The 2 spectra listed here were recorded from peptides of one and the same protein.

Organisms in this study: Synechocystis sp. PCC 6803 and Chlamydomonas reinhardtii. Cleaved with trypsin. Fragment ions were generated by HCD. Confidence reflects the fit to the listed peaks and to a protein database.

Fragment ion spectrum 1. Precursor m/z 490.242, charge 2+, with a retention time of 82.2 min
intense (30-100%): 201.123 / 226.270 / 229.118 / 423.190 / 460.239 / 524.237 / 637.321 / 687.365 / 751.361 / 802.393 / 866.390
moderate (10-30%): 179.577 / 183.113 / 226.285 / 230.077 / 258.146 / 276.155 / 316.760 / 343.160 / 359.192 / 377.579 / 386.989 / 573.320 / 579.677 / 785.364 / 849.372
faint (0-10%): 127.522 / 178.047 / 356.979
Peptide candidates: {"LDNLTM(+15.99)EK": "99%"}
Labelled peaks: {"y2": 276.155, "y3": 423.190, "y4": 524.237, "y5": 637.321, "y6": 751.361, "y7": 866.390, "b2": 229.118, "b3": 343.160, "y2-H2O": 258.146, "y3-CH4SO": 359.192, "y4-CH4SO": 460.239, "y5-CH4SO": 573.320, "y6-CH4SO": 687.365, "y7-CH4SO": 802.393, "a2": 201.123, "DN internal": 230.077}

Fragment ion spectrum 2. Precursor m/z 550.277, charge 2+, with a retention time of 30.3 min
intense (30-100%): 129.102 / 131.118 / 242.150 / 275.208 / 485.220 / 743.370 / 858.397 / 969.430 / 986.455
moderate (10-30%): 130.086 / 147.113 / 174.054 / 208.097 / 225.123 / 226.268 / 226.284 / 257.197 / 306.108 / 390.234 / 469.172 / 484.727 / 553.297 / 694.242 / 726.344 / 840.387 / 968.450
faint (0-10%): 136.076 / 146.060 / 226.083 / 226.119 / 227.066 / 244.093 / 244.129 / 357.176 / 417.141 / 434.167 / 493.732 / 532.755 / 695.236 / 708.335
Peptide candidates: {"IQDW(+3.99)YDKK": "90%"}
Labelled peaks: {"y1": 147.113, "y2": 275.208, "y3": 390.234, "y4": 553.297, "y5": 743.370, "y6": 858.397, "y7": 986.455, "y7(2+)": 493.732, "b2": 242.150, "b3": 357.176, "y1-H2O": 129.102, "y1-NH3": 130.086, "y2-H2O": 257.197, "y5-NH3": 726.344, "y6-H2O": 840.387, "y7-H2O": 968.450, "y7-NH3": 969.430, "y7-H2O(2+)": 484.727, "y7-NH3(2+)": 485.220, "b2-NH3": 225.123, "QD internal": 244.093, "DK internal": 244.129, "DW(+3.99) internal": 306.108, "QDW(+3.99) internal": 434.167, "DW(+3.99)Y internal": 469.172, "immonium Y": 136.076}

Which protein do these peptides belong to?
Keratin, type I cytoskeletal 9 (KRT9, P35527, Homo sapiens).

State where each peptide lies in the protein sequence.
IQDWYDKK (185-192), LDNLTMEK (264-271).

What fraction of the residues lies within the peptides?
Coverage = 16/623 residues = 3%.